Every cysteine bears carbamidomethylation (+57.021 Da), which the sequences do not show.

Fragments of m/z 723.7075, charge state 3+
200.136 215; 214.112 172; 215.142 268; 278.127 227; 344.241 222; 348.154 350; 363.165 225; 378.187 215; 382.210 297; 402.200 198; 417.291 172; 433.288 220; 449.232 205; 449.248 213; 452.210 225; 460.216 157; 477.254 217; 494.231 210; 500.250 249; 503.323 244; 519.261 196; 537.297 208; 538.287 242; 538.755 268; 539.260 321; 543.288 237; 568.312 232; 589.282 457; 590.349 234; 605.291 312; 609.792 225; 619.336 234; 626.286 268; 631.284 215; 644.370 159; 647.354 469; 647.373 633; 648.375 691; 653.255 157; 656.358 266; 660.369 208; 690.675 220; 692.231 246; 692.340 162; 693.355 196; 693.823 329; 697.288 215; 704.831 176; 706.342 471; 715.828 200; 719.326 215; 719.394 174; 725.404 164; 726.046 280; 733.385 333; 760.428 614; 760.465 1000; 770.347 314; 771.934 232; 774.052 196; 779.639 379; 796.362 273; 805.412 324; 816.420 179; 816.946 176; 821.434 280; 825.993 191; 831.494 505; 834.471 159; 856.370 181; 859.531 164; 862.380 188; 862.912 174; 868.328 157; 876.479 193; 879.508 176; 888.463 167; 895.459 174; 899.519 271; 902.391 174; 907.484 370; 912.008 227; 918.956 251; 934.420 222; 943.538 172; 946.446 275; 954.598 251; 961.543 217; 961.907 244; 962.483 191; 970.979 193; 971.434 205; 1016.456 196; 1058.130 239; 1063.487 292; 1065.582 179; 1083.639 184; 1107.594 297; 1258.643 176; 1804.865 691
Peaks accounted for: y5 (503.323) | y6 +S (590.349) | y7 +G (647.373) | y8 +L (760.465) | y9 +A (831.494) | y11 +FE (1107.594) | b5 (605.291) | b7 +IS (805.412) | y4-NH3 2+ (200.136) | a2 (215.142)
Plausible peptides: {"ELAYQISEQFEALGSSIGVK": 0.90}
Mods: none
Chemical formula: C97H153N23O33
Calculated monoisotopic mass: 2168.1001 Da
Share of listed intensity explained: 15%
Neutral mass: 2168.101 Da
Order not shown by the fragments: E1-Q5, I6-S7, E8-Q9, F10-E11, S16-K20

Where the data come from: Taxonomy: Adineta vaga. Experimental condition: material: whole animal soluble protein extract. For digestion, trypsin was used. For these measurements the instrument was timsTOF Pro.